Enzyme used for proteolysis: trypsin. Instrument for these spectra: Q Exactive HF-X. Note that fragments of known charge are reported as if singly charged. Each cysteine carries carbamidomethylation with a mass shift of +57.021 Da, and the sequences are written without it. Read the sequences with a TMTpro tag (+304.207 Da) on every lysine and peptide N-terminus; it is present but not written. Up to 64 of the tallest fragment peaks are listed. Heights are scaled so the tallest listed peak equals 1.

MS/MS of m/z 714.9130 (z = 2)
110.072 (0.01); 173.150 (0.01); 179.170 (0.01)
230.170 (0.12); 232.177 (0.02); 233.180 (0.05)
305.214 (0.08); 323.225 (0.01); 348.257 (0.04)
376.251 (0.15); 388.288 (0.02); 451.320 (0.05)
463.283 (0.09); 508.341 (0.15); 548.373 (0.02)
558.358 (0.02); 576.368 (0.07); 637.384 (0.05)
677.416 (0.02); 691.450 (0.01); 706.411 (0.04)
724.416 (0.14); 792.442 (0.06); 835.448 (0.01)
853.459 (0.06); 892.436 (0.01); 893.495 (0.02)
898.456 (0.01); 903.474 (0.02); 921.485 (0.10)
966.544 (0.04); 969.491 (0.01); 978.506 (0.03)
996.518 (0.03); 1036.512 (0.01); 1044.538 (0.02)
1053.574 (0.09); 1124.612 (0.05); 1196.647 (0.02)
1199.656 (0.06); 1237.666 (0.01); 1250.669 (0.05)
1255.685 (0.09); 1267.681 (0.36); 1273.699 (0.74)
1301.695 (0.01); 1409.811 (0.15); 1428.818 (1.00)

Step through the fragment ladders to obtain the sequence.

Converting the precursor at m/z 714.9130 (2+) to neutral mass gives 1427.811 Da.

The y ions, taken from the C-terminus, build up from water plus a proton (19.018):
y1 451.320: +432.302 = K(+304.21)
y2 508.341: +57.021 = G
y3 637.384: +129.043 = E
y4 724.416: +87.032 = S
y5 853.459: +129.043 = E
y6 966.544: +113.085 = L/I
y7 1053.574: +87.030 = S
Delta mass, final y ion to intact peptide (MH+): 375.24 = A with the terminal +304.21

The b series is read from the N-terminus and starts from a proton (1.007):
b1 376.251: +375.244 = A with the terminal +304.21
b2 463.283: +87.032 = S
b3 576.368: +113.085 = L/I
b5 792.442: +216.074 = possibly D + T, or E + S
b6 921.485: +129.043 = E
b7 978.506: +57.021 = G
(MH+ - H2O) less the final b ion: 432.30 = K(+304.21)

The matching sequence is ASLESEGK, which has a calculated mass of 1427.812 Da. The mass differences alone cannot distinguish L from I.

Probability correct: 99%
Fragment assignments:
mz,ion
305.214,whole tag
348.257,a1
376.251,b1
451.320,y1
463.283,b2
508.341,y2
548.373,a3
558.358,b3-18
576.368,b3
637.384,y3
706.411,y4-18
724.416,y4
792.442,b5
835.448,y5-18
853.459,y5
893.495,a6
903.474,b6-18
921.485,b6
966.544,y6
978.506,b7
1053.574,y7
1428.818,precursor